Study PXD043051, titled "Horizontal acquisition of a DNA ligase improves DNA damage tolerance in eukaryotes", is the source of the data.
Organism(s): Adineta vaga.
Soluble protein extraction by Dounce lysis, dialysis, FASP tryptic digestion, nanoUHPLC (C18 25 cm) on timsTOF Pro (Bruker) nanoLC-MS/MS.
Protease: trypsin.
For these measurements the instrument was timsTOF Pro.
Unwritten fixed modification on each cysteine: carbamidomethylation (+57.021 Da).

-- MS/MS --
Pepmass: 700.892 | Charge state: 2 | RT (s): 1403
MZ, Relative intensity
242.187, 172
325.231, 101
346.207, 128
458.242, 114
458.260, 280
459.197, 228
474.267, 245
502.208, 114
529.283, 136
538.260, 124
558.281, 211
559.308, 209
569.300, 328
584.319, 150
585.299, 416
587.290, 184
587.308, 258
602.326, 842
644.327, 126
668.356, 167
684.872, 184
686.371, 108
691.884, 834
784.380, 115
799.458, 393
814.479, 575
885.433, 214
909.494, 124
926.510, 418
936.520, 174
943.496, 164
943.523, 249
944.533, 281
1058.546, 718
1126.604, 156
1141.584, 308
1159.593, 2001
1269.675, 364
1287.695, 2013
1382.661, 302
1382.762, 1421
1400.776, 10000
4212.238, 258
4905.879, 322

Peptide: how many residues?
12 residues.

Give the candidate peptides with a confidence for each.
IKTDEIVQQAQK, probability 90%; else IKTDEVIQQAQK, probability 5%
Two adjacent residues could be the other way round.

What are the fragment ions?
b2+ = 242.187, y3+ = 346.207, b4+ = 458.260, y4+ = 474.267, a5+ = 559.308, b5-H2O+ = 569.300, y5-NH3+ = 585.299, b5+ = 587.308, y5+ = 602.326, p-H2O++ = 691.884, b7+ = 799.458, y7+ = 814.479, b8-H2O+ = 909.494, y8-NH3+ = 926.510, y8+ = 943.523, y8+ 13C = 944.533, y9+ = 1058.546, b10+ = 1126.604, y10-H2O+ = 1141.584, y10+ = 1159.593, y11-H2O+ = 1269.675, y11+ = 1287.695, p+ = 1400.776

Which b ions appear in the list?
b2, b4, b5, b7 and b10.